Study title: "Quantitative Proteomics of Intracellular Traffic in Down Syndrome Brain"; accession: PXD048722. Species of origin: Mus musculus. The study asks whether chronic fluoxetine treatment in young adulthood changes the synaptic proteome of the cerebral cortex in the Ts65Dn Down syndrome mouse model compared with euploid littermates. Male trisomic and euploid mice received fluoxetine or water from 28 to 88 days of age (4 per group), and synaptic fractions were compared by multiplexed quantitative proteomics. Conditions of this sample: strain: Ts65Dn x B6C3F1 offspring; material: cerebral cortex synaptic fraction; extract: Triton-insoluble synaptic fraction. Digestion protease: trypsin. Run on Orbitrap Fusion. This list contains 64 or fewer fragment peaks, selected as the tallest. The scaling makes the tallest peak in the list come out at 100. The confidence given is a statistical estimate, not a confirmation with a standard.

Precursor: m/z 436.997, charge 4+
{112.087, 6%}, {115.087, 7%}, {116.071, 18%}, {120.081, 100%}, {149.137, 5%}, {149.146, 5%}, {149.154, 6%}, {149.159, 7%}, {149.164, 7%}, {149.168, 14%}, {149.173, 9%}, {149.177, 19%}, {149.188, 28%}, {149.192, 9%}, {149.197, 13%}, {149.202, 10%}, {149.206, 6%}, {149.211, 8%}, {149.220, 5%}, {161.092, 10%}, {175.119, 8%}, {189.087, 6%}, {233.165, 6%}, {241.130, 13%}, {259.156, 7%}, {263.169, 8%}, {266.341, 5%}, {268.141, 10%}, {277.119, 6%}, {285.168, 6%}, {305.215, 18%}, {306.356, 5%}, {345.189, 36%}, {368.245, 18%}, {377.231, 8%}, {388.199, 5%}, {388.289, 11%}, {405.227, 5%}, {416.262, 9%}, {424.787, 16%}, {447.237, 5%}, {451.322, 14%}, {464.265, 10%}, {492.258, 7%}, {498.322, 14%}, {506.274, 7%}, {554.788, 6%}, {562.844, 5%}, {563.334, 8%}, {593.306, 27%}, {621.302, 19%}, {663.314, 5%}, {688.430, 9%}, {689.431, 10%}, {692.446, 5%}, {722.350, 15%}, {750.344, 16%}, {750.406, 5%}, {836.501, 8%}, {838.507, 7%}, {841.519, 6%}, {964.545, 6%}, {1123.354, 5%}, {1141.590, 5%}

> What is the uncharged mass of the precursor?
First m/z − 1.00728, then × 4: 1743.959 Da.

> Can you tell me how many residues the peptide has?
Number of residues: 11.

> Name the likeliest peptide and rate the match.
{"STRFEEFLQRK(+304.21)": 0.99}

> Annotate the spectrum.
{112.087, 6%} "Imm-R-NH3", {115.087, 7%} "unassigned", {116.071, 18%} "unassigned", {120.081, 100%} "Imm-F", {149.137, 5%} "unassigned", {149.146, 5%} "unassigned", {149.154, 6%} "unassigned", {149.159, 7%} "unassigned", {149.164, 7%} "unassigned", {149.168, 14%} "unassigned", {149.173, 9%} "unassigned", {149.177, 19%} "unassigned", {149.188, 28%} "unassigned", {149.192, 9%} "unassigned", {149.197, 13%} "unassigned", {149.202, 10%} "unassigned", {149.206, 6%} "unassigned", {149.211, 8%} "unassigned", {149.220, 5%} "unassigned", {161.092, 10%} "a2", {175.119, 8%} "unassigned", {189.087, 6%} "b2", {233.165, 6%} "unassigned", {241.130, 13%} "unassigned", {259.156, 7%} "unassigned", {263.169, 8%} "unassigned", {266.341, 5%} "unassigned", {268.141, 10%} "unassigned", {277.119, 6%} "unassigned", {285.168, 6%} "unassigned", {305.215, 18%} "tag ion", {306.356, 5%} "unassigned", {345.189, 36%} "b3", {368.245, 18%} "y3^2", {377.231, 8%} "unassigned", {388.199, 5%} "unassigned", {388.289, 11%} "unassigned", {405.227, 5%} "TRF internal", {416.262, 9%} "unassigned", {424.787, 16%} "y4^2", {447.237, 5%} "unassigned", {451.322, 14%} "y1", {464.265, 10%} "a4", {492.258, 7%} "b4", {498.322, 14%} "y5^2", {506.274, 7%} "unassigned", {554.788, 6%} "unassigned", {562.844, 5%} "y6^2", {563.334, 8%} "unassigned", {593.306, 27%} "a5", {621.302, 19%} "b5", {663.314, 5%} "unassigned", {688.430, 9%} "unassigned", {689.431, 10%} "unassigned", {692.446, 5%} "unassigned", {722.350, 15%} "a6", {750.344, 16%} "b6", {750.406, 5%} "unassigned", {836.501, 8%} "unassigned", {838.507, 7%} "unassigned", {841.519, 6%} "unassigned", {964.545, 6%} "unassigned", {1123.354, 5%} "unassigned", {1141.590, 5%} "unassigned"

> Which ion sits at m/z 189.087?
The m/z 189.087 peak is b2, meaning the first 2 residues (ST), charge 1+.